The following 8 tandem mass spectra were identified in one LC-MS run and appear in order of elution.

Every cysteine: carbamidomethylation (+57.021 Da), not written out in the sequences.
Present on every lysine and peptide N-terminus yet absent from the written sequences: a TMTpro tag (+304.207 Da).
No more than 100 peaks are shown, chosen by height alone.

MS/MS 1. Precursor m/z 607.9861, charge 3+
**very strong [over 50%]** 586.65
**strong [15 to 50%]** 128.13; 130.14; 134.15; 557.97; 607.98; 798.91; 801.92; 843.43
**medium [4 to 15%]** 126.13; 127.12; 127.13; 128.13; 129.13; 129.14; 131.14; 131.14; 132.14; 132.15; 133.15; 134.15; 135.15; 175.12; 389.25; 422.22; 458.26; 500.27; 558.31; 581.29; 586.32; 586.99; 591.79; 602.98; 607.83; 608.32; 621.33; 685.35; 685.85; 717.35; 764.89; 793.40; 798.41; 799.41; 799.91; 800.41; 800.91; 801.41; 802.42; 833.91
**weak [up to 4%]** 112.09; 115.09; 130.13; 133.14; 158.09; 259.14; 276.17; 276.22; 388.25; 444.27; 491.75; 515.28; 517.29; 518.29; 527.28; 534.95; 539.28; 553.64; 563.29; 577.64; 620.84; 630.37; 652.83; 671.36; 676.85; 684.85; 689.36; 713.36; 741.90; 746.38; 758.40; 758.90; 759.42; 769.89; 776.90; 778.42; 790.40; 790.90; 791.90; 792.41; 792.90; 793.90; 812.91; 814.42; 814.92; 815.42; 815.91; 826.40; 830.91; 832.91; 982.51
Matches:
* M[+15.9949]ELERPGGNEITR	0.99
Modified residues: oxidation on M1; Mass error: -0.6 ppm; Order taken from the database: M1-E2, L3-E4, G8-N9
Interpreted peaks:
586.65  parent-CH4SO³⁺
607.98  parent³⁺
843.43  y8
134.15  tag reporter
130.14  tag reporter
128.13  tag reporter
128.13  tag reporter
129.13  tag reporter
586.99  parent-CH4SO³⁺ iso1
175.12  y1
131.14  tag reporter
127.12  tag reporter
126.13  tag reporter
134.15  tag reporter
129.14  tag reporter
500.27  y9²⁺
133.15  tag reporter
621.33  y11²⁺
127.13  tag reporter
422.22  y8²⁺
132.15  tag reporter
131.14  tag reporter
608.32  parent³⁺ iso1
135.15  tag reporter
389.25  y3
764.89  b11-H2O²⁺
581.29  b2
717.35  b10²⁺
132.14  tag reporter
746.38  y7
759.42  b4-CH4SO
133.14  tag reporter
130.13  tag reporter
826.40  y8-NH3
517.29  b2-CH4SO
112.09  imm R-NH3
259.14  y2-NH3
815.42  b12-H2O²⁺
630.37  b3-CH4SO
158.09  y1-NH3
491.75  y9-NH3²⁺
676.85  y12-H2O²⁺
689.36  y6
815.91  b12-H2O²⁺ iso1
652.83  b9²⁺
982.51  y9-NH3
276.17  y2
518.29  b2-CH4SO iso1

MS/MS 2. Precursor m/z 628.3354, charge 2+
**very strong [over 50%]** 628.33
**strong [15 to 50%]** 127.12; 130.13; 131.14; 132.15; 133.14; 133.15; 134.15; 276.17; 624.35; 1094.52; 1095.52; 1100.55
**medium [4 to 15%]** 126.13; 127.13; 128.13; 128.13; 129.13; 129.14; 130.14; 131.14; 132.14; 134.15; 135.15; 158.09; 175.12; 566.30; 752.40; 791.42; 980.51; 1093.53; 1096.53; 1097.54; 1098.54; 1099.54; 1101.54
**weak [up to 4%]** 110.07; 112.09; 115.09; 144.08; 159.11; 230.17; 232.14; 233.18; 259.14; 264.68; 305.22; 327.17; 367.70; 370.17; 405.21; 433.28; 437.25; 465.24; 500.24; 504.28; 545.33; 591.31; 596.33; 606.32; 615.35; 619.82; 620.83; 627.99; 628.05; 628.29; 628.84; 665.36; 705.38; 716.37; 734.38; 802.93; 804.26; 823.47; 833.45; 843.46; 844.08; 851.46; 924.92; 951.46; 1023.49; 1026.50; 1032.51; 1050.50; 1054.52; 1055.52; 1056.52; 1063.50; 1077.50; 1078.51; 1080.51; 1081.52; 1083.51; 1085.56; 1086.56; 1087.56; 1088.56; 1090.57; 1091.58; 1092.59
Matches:
* CTVSVETR	0.99
Modified residues: only the fixed ones; Mass error: -0.0 ppm; Order taken from the database: none
Interpreted peaks:
628.33  parent²⁺
127.12  tag reporter
132.15  tag reporter
131.14  tag reporter
276.17  y2
133.14  tag reporter
133.15  tag reporter
134.15  tag reporter
130.13  tag reporter
129.14  tag reporter
128.13  tag reporter
127.13  tag reporter
126.13  tag reporter
131.14  tag reporter
134.15  tag reporter
129.13  tag reporter
130.14  tag reporter
128.13  tag reporter
175.12  y1
135.15  tag reporter
132.14  tag reporter
752.40  b4
980.51  b6
791.42  y7
158.09  y1-NH3
566.30  b2
628.84  parent²⁺ iso1
665.36  b3
465.24  b1
734.38  b4-H2O
259.14  y2-NH3
823.47  a5
833.45  b5-H2O
851.46  b5
112.09  imm R-NH3
305.22  whole tag
591.31  y5
504.28  y4
437.25  a1
619.82  parent-NH3²⁺
405.21  y3

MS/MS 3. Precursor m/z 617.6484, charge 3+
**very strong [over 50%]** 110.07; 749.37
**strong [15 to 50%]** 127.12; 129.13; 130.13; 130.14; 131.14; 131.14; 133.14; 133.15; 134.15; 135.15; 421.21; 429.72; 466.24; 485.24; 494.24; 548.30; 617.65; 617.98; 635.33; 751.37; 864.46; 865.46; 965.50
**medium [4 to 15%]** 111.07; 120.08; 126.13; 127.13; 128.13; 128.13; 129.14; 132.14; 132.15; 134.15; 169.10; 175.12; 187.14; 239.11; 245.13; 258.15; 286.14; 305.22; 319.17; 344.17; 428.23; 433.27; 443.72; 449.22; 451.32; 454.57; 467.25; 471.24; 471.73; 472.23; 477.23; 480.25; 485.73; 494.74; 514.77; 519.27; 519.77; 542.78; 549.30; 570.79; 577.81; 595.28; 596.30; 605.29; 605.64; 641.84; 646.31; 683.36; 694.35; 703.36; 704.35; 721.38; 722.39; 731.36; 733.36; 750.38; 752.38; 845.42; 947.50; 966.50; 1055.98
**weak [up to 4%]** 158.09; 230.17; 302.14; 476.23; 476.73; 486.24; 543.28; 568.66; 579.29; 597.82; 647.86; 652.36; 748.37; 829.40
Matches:
* QDSNHTIGVEFGSR	0.99
Modified residues: only the fixed ones; Mass error: -0.5 ppm; Order taken from the database: G12-S13
Interpreted peaks:
110.07  imm H
749.37  b4
751.37  y7
864.46  y8
130.14  tag reporter
134.15  tag reporter
466.24  y4
485.24  b6-H2O²⁺
129.13  tag reporter
548.30  b2
865.46  y8 iso1
130.13  tag reporter
131.14  tag reporter
965.50  y9
127.12  tag reporter
131.14  tag reporter
494.24  b6²⁺
133.15  tag reporter
133.14  tag reporter
135.15  tag reporter
635.33  b3
966.50  y9 iso1
485.73  b6-NH3²⁺
752.38  y7 iso1
443.72  b5²⁺
128.13  tag reporter
132.15  tag reporter
129.14  tag reporter
175.12  y1
132.14  tag reporter
134.15  tag reporter
750.38  b4 iso1
127.13  tag reporter
721.38  a4
128.13  tag reporter
449.22  y4-NH3
595.28  y5
126.13  tag reporter
731.36  b4-H2O
286.14  GVE internal
433.27  b1
239.11  HT internal
549.30  b2 iso1
542.78  y10-H2O²⁺
245.13  y2-NH3
722.39  a4 iso1
494.74  b6²⁺ iso1
694.35  y6
120.08  imm F
733.36  y7-H2O
467.25  y4 iso1
947.50  y9-H2O
319.17  y3
111.07  imm H iso1
570.79  b8-NH3²⁺
305.22  whole tag
158.09  y1-NH3
579.29  b8²⁺
302.14  y3-NH3
543.28  y10-H2O²⁺ iso1

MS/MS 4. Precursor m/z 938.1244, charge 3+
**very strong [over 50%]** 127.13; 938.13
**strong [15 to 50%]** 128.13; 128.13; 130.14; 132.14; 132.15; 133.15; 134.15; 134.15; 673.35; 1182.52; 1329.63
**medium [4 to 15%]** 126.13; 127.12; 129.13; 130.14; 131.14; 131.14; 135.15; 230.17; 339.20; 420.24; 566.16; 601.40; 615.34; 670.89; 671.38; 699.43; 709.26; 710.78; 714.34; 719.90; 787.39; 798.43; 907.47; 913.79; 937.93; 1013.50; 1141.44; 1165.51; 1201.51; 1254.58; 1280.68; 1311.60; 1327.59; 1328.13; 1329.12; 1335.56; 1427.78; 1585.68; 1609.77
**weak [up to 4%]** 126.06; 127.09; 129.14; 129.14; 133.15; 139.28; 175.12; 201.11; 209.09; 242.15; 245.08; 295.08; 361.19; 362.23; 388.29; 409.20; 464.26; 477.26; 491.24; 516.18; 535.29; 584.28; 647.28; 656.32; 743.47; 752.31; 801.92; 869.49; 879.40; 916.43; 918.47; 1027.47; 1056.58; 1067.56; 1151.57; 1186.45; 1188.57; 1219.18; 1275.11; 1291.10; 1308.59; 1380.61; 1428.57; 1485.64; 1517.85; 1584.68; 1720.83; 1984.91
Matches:
* DGFKGDLCEHEENPCQLR	0.99
Modified residues: only the fixed ones; Mass error: -1.8 ppm; Order taken from the database: F3-D6, H10-E11, P14-R18
Interpreted peaks:
938.13  parent³⁺
127.13  tag reporter
134.15  tag reporter
128.13  tag reporter
128.13  tag reporter
132.15  tag reporter
134.15  tag reporter
132.14  tag reporter
1182.52  y9
133.15  tag reporter
673.35  y5
130.14  tag reporter
127.12  tag reporter
130.14  tag reporter
131.14  tag reporter
787.39  y6
135.15  tag reporter
131.14  tag reporter
671.38  b7²⁺
129.13  tag reporter
126.13  tag reporter
1311.60  y10
420.24  b1
1013.50  b12²⁺
1254.58  b16-NH3²⁺
1165.51  y9-NH3
656.32  y5-NH3
1027.47  y8-H2O
477.26  b2
647.28  y10-H2O²⁺
1188.57  y17-NH3²⁺
916.43  y7
129.14  tag reporter
129.14  tag reporter
1584.68  y12
133.15  tag reporter

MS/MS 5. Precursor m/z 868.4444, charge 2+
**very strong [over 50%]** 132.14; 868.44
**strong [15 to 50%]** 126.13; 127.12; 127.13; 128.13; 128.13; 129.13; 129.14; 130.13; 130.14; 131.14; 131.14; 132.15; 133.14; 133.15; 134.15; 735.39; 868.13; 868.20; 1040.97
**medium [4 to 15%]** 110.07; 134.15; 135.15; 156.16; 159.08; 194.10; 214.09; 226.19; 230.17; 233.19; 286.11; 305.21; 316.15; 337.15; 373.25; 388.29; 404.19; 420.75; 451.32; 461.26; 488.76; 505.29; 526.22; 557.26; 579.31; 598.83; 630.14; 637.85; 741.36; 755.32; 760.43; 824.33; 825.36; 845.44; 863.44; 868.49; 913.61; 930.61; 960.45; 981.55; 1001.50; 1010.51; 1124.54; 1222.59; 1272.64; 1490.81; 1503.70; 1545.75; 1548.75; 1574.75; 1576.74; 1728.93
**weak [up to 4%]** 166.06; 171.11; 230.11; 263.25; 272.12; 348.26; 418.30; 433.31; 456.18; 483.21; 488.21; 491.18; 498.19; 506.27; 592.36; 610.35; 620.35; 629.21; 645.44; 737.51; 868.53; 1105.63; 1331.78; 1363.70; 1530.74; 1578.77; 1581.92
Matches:
* DSLDQFDCK	0.98
Modified residues: only the fixed ones; Mass error: -0.1 ppm; Order taken from the database: D1-L3, D7-C8
Interpreted peaks:
868.44  parent²⁺
132.14  tag reporter
131.14  tag reporter
133.15  tag reporter
127.12  tag reporter
128.13  tag reporter
134.15  tag reporter
130.13  tag reporter
133.14  tag reporter
127.13  tag reporter
130.14  tag reporter
129.13  tag reporter
735.39  b4
128.13  tag reporter
126.13  tag reporter
132.15  tag reporter
129.14  tag reporter
131.14  tag reporter
451.32  y1
134.15  tag reporter
863.44  b5
135.15  tag reporter
305.21  whole tag
1010.51  b6
845.44  b5-H2O
1001.50  y5
592.36  a3
620.35  b3

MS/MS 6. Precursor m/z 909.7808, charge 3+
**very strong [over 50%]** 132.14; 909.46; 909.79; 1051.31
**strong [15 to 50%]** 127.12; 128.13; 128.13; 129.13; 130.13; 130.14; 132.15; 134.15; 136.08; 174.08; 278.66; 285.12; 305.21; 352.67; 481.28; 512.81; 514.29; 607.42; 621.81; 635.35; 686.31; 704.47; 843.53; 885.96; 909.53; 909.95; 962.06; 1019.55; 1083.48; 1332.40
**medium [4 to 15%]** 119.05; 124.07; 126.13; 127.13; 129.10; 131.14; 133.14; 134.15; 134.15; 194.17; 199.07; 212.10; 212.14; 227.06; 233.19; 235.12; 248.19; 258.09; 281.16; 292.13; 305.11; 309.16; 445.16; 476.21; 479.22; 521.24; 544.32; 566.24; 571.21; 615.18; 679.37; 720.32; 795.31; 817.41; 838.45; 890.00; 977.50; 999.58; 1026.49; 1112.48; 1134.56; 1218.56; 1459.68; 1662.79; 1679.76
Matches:
* DFSEDQGYPDPPNPCPVGK	0.90
Modified residues: only the fixed ones; Mass error: +2.3 ppm; Order taken from the database: D1-Q6, Y8-D10, P11-N13, P14-C15, V17-K19
Interpreted peaks:
132.14  tag reporter
132.15  tag reporter
481.28  y6²⁺
1083.48  b7
128.13  tag reporter
130.13  tag reporter
134.15  tag reporter
127.12  tag reporter
129.13  tag reporter
704.47  y4
136.08  imm Y
607.42  y3
305.21  whole tag
128.13  tag reporter
635.35  y9²⁺
130.14  tag reporter
134.15  tag reporter
131.14  tag reporter
134.15  tag reporter
133.14  tag reporter
1026.49  b6
127.13  tag reporter
126.13  tag reporter

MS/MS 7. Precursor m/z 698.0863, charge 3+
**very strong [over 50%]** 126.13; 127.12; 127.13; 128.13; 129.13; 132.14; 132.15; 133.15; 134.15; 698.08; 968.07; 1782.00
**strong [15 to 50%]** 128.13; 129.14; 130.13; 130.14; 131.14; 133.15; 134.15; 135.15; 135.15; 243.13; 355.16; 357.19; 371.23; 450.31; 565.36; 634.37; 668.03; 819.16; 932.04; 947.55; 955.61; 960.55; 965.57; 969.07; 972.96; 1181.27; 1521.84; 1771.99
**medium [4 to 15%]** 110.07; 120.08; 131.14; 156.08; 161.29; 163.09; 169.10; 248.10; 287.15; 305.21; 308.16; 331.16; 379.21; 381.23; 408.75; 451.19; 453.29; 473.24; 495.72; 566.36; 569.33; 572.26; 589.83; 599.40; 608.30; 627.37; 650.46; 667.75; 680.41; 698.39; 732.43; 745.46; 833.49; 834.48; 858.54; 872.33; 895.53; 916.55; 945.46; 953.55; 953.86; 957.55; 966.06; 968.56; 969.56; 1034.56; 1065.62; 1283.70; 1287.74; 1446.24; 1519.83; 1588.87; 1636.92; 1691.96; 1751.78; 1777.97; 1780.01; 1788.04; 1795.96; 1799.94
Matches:
* LSEVTFRPLFFK	0.90
Modified residues: only the fixed ones; Mass error: -0.3 ppm; Order taken from the database: L1-E3, T5-R7, F10-K12
Interpreted peaks:
127.12  tag reporter
127.13  tag reporter
698.08  parent³⁺
129.13  tag reporter
126.13  tag reporter
128.13  tag reporter
132.14  tag reporter
133.15  tag reporter
132.15  tag reporter
134.15  tag reporter
130.13  tag reporter
129.14  tag reporter
131.14  tag reporter
133.15  tag reporter
128.13  tag reporter
130.14  tag reporter
134.15  tag reporter
135.15  tag reporter
135.15  tag reporter
955.61  y5
634.37  b3
305.21  whole tag
131.14  tag reporter
569.33  b7²⁺
680.41  y8²⁺
120.08  imm F
858.54  y4
745.46  y3

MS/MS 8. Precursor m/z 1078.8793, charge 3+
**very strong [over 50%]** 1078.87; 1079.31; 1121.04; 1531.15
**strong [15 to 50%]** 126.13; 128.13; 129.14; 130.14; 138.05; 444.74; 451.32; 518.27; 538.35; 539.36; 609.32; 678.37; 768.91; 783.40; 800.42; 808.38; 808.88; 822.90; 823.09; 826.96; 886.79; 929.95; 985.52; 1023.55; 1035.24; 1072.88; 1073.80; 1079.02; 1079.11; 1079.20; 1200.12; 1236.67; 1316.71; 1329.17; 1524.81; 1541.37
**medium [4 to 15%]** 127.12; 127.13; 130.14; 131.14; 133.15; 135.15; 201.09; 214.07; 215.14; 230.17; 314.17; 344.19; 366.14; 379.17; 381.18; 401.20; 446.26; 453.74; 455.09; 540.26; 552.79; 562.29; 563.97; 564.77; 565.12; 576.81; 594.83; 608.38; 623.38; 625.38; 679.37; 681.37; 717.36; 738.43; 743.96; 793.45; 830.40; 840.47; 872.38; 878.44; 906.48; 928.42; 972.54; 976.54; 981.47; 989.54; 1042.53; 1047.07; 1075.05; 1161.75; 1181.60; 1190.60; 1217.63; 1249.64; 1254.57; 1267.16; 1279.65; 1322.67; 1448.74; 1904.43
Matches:
* GSQTIDESLSELAEQMTIEENSSK	0.90
Modified residues: only the fixed ones; Mass error: +1.7 ppm; Order taken from the database: G1-T4, I5-D6, E7-S10, E11-N21
Interpreted peaks:
1078.87  parent³⁺
1079.20  parent³⁺ iso1
128.13  tag reporter
451.32  y1
130.14  tag reporter
678.37  b4
1072.88  parent-H2O³⁺
538.35  y2
126.13  tag reporter
129.14  tag reporter
127.12  tag reporter
1322.67  b10
906.48  b6
679.37  b4 iso1
625.38  y3
131.14  tag reporter
127.13  tag reporter
135.15  tag reporter
130.14  tag reporter
133.15  tag reporter
1217.63  b9-H2O

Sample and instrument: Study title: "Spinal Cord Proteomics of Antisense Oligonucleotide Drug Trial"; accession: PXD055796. Sampled organism(s): Homo sapiens. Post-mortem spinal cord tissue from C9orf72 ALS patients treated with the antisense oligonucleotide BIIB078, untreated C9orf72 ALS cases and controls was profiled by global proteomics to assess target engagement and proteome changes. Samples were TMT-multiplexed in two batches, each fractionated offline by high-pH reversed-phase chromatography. Cleavage enzyme: trypsin. The fragmentation method was HCD, and the measurements were made on Orbitrap Astral.